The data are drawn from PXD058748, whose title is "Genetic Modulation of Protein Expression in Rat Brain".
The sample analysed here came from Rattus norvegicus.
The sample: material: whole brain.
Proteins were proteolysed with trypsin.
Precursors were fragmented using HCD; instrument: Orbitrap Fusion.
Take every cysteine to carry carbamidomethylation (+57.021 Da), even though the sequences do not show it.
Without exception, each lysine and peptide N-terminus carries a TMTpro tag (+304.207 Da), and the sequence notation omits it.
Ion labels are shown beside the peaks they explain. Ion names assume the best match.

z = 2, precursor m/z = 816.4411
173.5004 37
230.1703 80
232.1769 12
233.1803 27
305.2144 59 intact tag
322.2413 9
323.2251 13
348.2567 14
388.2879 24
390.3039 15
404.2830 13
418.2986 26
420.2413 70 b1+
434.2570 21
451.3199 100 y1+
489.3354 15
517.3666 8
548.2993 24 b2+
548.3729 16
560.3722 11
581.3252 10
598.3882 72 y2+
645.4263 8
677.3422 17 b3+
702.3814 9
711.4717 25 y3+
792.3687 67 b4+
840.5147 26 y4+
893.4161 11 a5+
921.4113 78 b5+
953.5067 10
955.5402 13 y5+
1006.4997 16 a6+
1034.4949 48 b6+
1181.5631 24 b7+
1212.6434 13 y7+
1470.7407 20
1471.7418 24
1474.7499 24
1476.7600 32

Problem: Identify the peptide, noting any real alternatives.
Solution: DQEDEIFK
Reliability: 0.99

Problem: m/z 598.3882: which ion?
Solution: The peak at m/z 598.3882 is the ion y2+, which here means the last 2 residues (FK), charge 1+.

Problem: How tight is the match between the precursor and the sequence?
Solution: By calculation the m/z is 816.4423, which means an error of -1.4 ppm.

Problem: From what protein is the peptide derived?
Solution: LysM and putative peptidoglycan-binding domain-containing protein 1 (Lysmd1, Q5HZA4), residues 219 to 226.

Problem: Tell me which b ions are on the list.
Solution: b1, b2, b3, b4, b5, b6 and b7.